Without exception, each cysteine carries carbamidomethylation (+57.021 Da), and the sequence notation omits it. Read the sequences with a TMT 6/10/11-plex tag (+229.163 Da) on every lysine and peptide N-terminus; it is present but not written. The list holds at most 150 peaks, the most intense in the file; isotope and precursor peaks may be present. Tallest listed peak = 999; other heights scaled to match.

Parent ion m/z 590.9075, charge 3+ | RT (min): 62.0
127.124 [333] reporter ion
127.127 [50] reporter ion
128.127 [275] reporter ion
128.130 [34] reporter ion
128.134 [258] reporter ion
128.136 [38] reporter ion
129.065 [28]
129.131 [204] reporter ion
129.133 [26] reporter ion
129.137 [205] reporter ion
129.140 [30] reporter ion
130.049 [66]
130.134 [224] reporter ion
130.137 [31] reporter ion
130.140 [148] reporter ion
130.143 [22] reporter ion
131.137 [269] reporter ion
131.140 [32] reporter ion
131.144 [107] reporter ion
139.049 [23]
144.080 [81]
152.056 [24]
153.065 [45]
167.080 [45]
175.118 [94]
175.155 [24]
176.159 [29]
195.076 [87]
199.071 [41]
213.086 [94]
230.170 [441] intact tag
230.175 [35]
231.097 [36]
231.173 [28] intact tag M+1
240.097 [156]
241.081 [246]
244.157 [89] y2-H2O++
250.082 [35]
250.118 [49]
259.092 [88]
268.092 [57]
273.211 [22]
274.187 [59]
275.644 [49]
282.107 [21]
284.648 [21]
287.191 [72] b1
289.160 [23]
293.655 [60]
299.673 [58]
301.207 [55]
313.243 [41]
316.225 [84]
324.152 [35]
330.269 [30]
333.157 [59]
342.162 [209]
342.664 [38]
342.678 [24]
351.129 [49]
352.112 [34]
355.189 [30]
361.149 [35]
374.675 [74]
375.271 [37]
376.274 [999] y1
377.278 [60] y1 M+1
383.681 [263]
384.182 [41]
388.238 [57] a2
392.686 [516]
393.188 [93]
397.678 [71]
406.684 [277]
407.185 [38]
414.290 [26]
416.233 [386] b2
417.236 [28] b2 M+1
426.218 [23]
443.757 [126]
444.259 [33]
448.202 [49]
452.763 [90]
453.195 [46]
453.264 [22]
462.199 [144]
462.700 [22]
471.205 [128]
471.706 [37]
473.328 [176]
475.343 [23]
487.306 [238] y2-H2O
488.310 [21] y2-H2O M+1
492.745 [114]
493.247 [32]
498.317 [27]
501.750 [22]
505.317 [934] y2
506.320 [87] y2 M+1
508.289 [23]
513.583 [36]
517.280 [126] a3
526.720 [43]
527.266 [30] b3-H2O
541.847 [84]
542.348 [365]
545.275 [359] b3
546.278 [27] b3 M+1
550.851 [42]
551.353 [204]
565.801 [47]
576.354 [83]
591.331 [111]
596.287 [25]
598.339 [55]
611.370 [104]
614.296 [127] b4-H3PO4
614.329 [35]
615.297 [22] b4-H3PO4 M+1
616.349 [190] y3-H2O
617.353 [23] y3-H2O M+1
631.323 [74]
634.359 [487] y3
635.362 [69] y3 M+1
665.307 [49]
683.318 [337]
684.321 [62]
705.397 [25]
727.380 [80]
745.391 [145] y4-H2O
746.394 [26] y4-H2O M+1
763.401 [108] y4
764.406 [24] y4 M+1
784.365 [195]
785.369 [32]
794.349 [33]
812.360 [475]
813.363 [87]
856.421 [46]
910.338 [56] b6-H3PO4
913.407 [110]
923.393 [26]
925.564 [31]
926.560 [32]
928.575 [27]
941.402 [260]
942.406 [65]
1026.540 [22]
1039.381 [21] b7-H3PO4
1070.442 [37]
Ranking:
- GEES[Phospho]S[Phospho]EEEEK | very strong, 99%
Theoretical neutral mass: 1769.7051 Da
Error: -2.5 ppm
Explained intensity: 48%
Bond coverage: 7 of 9
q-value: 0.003
Protein match: HIRA-interacting protein 3 (HIRIP3, Q9BW71)
Location: 156-165
Species: Homo sapiens
Precursor neutral mass: 1769.701 Da
Residues the ladder does not order: S4-E6

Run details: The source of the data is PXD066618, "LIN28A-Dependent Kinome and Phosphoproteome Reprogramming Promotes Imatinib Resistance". The analysed material came from Homo sapiens. The study compares the proteome and phosphoproteome of the K562 chronic myeloid leukemia cell line with an imatinib-resistant derivative (ImR), cultured with or without imatinib, to find mediators of tyrosine kinase inhibitor resistance. Further TMT plexes compare ImR cells with LIN28A shRNA knockdown against scrambled control, and K562 cells overexpressing LIN28A against empty vector. Each run is a high-pH fraction of one multiplexed TMT-11plex pool, so conditions are mixed within each run. The sample: material: cells; medium: IMDM with GlutaMAX and 10% fetal bovine serum; extract: pSer/pThr phosphopeptides (Ti4+-IMAC). Proteins were cut into peptides with trypsin. Measured on Q Exactive Plus (HCD).